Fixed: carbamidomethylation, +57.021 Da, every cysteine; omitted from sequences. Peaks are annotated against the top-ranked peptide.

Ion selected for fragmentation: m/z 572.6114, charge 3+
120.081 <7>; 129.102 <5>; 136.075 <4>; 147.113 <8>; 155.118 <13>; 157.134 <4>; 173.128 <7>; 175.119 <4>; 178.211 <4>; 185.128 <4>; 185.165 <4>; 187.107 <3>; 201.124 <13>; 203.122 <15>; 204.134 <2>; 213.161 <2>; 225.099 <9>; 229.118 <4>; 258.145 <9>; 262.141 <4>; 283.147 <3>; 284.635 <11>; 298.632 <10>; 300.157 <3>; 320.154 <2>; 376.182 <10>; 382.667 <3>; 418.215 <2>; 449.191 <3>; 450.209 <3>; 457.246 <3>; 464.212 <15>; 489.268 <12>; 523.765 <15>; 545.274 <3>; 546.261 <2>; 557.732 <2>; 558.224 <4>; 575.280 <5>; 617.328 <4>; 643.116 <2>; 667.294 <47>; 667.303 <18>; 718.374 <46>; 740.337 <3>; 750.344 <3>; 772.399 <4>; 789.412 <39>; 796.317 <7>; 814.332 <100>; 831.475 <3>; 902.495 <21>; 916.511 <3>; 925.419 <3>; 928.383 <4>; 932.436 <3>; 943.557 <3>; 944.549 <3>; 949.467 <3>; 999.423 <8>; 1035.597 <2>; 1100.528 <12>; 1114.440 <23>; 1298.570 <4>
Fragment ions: y1 +K (147.113) | y2 +D (262.141) | y3 +N (376.182) | y4 +L (489.268) | y5 +Q (617.328) | y6 +T (718.374) | y7 +A (789.412) | y8 +L (902.495) | b2 +HS (225.099) | b4 +HS (449.191) | b5++ +F (298.632) | b6 +A (667.294) | b7 +M[+15.9949] (814.332) | b8++ +L (464.212) | y1-H2O (129.102) | b7-H2O (796.317) | int LA-CO (157.134) | int LA (185.128) | immonium F (120.081)
Ranked matches:
  HSHSFAM[+15.9949]LATQLNDK (prob. 0.99)
Formula: C73H114N22O24S
Monoisotopic mass: 1714.8097 Da
Precursor mass error: +1.6 ppm
Intensity explained: 59%
Cleavages seen: 12 of 14
Precursor neutral mass: 1714.812 Da

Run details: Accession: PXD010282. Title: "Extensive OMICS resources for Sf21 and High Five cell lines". Organisms in this study: Spodoptera frugiperda and Trichoplusia ni. Sample conditions: strain: High Five; material: cells; extract: tryptic peptides, high pH reversed-phase prefractionated; method: MaxQuant Andromeda peak list, HCD FTMS. Digestion enzyme: trypsin. Note that fragments of known charge are reported as if singly charged.